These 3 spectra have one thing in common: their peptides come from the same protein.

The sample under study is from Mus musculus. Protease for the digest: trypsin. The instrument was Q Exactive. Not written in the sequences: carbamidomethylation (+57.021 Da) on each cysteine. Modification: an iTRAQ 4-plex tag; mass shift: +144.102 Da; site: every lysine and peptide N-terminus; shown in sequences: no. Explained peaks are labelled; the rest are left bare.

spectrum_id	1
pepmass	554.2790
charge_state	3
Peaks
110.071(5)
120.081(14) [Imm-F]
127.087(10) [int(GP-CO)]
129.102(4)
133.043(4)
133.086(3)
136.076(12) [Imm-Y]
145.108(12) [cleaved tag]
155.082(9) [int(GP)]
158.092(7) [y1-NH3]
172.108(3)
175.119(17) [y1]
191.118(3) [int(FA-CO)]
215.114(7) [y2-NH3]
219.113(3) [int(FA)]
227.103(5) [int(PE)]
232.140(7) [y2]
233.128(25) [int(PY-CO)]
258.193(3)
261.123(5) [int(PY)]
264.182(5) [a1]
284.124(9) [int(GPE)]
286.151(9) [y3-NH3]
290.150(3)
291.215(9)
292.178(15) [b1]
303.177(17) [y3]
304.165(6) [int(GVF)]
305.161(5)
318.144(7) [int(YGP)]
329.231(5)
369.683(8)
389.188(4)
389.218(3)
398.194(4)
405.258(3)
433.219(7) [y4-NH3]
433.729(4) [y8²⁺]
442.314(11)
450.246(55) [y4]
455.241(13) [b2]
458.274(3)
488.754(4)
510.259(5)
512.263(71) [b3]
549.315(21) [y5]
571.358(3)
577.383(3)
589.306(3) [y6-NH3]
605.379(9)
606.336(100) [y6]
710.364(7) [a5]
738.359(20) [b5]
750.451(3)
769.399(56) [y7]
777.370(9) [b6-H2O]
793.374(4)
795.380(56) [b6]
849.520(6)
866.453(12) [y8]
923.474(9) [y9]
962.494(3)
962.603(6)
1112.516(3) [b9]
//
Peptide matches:
#1 FYGPEGPYGVFAGR (99%)

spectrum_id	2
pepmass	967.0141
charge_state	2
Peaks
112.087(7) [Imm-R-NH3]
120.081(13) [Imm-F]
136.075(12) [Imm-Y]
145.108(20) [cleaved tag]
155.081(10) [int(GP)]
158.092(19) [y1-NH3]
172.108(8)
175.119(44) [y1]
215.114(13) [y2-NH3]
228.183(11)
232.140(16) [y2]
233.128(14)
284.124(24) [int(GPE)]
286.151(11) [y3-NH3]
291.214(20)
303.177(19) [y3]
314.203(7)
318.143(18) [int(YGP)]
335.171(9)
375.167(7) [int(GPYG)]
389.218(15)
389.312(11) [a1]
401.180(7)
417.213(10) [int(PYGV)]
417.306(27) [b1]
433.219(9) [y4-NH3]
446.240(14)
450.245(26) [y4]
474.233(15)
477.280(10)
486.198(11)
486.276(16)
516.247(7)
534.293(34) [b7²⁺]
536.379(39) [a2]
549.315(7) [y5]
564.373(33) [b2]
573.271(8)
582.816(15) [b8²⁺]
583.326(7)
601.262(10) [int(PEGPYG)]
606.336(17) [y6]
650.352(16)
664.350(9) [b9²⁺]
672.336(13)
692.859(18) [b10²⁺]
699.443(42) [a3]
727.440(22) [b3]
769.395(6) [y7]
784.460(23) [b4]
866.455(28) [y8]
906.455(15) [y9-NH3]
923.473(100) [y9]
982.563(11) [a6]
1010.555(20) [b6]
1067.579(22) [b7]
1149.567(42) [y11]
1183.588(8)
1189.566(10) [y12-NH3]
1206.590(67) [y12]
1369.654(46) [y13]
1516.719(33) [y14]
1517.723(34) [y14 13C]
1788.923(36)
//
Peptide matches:
#1 KFYGPEGPYGVFAGR (99%)

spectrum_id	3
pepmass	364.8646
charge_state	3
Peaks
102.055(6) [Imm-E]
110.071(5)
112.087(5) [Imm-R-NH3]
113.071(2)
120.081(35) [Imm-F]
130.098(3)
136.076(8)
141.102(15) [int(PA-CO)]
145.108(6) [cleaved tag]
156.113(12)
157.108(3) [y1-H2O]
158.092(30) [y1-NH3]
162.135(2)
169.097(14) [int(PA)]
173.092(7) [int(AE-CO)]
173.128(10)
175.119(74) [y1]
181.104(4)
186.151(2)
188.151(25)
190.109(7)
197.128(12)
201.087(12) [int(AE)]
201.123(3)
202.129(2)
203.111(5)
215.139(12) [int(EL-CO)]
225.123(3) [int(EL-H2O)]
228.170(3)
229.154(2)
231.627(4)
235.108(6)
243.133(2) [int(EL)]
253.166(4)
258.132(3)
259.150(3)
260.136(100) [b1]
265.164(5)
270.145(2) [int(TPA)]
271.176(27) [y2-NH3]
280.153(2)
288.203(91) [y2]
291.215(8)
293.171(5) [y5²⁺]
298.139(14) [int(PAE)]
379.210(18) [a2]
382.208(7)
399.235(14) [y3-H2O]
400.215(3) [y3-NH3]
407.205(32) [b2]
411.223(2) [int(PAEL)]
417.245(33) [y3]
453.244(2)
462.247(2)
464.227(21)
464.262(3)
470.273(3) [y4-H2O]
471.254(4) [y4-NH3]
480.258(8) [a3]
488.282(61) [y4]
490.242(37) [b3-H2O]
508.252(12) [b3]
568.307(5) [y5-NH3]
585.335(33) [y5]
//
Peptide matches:
#1 DFTPAELR (99%)

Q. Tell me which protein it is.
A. Membrane-associated progesterone receptor component 1 (Pgrmc1, O55022).

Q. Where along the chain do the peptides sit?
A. DFTPAELR (72-79), KFYGPEGPYGVFAGR (105-119), FYGPEGPYGVFAGR (106-119).

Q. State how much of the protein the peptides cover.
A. The peptides include 23 of the 195 residues of the protein (12%).